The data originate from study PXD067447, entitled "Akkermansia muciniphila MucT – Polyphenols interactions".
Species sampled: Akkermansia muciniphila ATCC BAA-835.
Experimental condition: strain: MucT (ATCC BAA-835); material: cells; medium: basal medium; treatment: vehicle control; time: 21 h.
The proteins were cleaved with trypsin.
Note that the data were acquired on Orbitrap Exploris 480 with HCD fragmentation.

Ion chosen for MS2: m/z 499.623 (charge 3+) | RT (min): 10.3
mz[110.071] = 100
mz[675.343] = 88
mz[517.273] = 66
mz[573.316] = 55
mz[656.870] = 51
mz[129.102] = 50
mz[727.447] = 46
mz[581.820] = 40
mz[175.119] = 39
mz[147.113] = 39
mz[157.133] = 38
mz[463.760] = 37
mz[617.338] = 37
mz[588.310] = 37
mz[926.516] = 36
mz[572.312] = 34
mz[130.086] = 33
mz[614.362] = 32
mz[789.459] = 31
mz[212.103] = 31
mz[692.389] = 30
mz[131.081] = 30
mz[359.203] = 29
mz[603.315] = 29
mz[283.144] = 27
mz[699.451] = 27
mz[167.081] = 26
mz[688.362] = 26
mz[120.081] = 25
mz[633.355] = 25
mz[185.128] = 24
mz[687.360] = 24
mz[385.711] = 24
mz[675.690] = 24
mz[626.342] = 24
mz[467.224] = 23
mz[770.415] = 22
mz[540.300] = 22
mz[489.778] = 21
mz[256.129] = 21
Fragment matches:
147.11	y1
633.36	y6
770.42	y7
385.71	y7++
614.36	b6
727.45	b7
489.78	b9++
540.30	b10++
626.34	b12++
129.10	y1-H2O
130.09	y1-NH3
581.82	b11-H2O++
617.34	b12-H2O++
699.45	a7
110.07	Imm-H
Top hit: RLATATIHNTTAVK
ID confidence: very high, 98%
Could also be: -
Elemental formula: C64H113N21O20
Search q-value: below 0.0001
Residues the ladder does not order: R1-T6, T11-A12